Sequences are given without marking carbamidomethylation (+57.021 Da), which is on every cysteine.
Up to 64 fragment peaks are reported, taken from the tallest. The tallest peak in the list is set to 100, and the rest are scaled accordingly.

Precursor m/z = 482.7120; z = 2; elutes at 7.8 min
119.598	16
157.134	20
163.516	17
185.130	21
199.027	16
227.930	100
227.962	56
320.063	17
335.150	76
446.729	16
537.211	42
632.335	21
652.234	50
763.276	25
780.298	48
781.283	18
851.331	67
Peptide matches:
1) IAQDSDCR, 99%
Mods: only the fixed ones; Chemical formula: C36H61N13O16S; Monoisotopic mass: 963.4080 Da; Mass error: +1.5 ppm; Bond coverage: 5 of 7
Fragment ions:
- y2, 335.150
- y7, 851.331
- y5, 652.234
- y6, 780.298
- y4, 537.211
- y6-NH3, 763.276
- b2, 185.130
- a2, 157.134

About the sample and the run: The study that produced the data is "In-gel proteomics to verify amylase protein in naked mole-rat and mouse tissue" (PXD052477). Organisms in this study: Mus musculus and Heterocephalus glaber. Sample details: extract: in-gel tryptic digest. Cleavage enzyme: trypsin. Precursors were fragmented using HCD; instrument: Orbitrap Exploris 480.